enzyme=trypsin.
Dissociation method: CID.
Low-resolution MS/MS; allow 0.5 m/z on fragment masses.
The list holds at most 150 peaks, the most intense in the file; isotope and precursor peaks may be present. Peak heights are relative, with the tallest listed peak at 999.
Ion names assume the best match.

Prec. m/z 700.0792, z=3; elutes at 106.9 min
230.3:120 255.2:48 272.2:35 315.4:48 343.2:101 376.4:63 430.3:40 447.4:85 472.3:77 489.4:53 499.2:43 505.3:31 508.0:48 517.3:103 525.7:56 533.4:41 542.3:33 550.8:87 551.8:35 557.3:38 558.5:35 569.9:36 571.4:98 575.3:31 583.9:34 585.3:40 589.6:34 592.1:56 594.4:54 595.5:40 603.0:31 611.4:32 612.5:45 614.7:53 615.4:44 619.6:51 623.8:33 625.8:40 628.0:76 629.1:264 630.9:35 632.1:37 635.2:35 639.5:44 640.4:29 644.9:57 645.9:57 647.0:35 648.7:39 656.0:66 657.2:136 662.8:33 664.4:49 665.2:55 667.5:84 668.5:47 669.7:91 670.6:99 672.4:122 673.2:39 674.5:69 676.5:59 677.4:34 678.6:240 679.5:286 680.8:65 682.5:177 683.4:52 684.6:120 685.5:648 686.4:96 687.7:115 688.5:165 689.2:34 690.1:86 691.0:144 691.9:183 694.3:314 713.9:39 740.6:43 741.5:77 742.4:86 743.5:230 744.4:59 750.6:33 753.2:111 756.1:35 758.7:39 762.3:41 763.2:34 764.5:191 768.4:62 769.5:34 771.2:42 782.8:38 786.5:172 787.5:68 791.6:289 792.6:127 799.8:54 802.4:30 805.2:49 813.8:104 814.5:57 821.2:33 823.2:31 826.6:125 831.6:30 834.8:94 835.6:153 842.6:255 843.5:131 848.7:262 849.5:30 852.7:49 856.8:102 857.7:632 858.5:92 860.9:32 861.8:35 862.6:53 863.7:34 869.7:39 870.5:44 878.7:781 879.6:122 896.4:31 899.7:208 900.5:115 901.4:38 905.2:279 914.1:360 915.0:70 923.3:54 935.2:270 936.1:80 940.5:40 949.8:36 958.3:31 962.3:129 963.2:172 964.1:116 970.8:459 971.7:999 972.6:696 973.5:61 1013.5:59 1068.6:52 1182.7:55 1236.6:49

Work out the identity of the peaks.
[(272.2, "y2 +PR"), (472.3, "y4 +SL"), (571.4, "y5 +V"), (672.4, "y6 +T"), (743.5, "y7 +A"), (842.6, "y8 +V"), (657.2, "y12(2+)"), (791.6, "y15(2+) +PAT"), (878.7, "y17(2+) +SS"), (343.2, "b1 +(tmt)-L"), (430.3, "b2 +S"), (517.3, "b3 +S"), (685.5, "b5 +PA"), (786.5, "b6 +T"), (899.7, "b7 +L"), (1013.5, "b8 +N"), (550.8, "b9(2+) +S"), (629.1, "b10(2+) +R"), (678.6, "b11(2+) +V"), (764.5, "b13(2+) +AT"), (857.7, "b15(2+) +VS"), (914.1, "b16(2+) +L"), (667.5, "b5-18"), (669.7, "b11-18(2+)"), (848.7, "b15-18(2+)"), (905.2, "b16-18(2+)"), (489.4, "a3"), (694.3, "parent-18(3+)"), (668.5, "b5-18 M+1"), (673.2, "y6 M+1"), (686.4, "b5 M+1"), (744.4, "y7 M+1"), (787.5, "b6 M+1"), (843.5, "y8 M+1"), (900.5, "b7 M+1")]

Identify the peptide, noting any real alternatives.
(tmt)-LSSPATLNSRVATVSLPR, probability 0.99